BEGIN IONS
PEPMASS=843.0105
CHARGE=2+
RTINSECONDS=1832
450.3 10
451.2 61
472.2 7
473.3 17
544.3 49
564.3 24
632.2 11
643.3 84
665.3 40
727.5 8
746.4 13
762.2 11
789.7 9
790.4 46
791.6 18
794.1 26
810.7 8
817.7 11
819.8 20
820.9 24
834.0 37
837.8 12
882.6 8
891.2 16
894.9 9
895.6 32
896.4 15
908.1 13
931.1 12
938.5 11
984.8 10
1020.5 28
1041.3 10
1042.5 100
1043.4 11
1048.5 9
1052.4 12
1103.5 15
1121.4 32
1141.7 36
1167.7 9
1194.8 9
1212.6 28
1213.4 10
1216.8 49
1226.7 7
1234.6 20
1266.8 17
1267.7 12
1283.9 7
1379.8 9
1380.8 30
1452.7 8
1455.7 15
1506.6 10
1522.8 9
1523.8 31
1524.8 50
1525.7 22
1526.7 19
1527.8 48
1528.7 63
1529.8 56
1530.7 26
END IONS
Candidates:
- [+304.2054]-PAAVFTETLK[+304.2054], probability 99%
Modifications: an iTRAQ 8-plex tag on the N-terminus and an iTRAQ 8-plex tag on K10; Precursor error: +2.6 ppm; Share of listed intensity explained: 46%; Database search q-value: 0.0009; Protein match: Large ribosomal subunit protein uL4A (RPL4A, P10664); Protein's organism: Saccharomyces cerevisiae; Measured neutral mass: 1684.006 Da; Order not fixed by the main ion series: P1-A2, T6-E7
Ion assignments: y1 451.2, y2 564.3, y3 665.3, y5 895.6, y6 1042.5, y7 1141.7, y8 1212.6, b2 473.3, b3 544.3, b4 643.3, b5 790.4, b7 1020.5, b8 1121.4, b9 1234.6, b8-18 1103.5, precursor-18^2 834.0, b5 iso1 791.6, y6 iso1 1043.4, y8 iso1 1213.4

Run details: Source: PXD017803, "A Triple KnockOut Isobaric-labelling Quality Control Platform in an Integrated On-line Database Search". Species sampled: Saccharomyces cerevisiae. enzyme=trypsin. Fragmentation technique: CID. Fragment masses are of low resolution, good to about 0.5 m/z.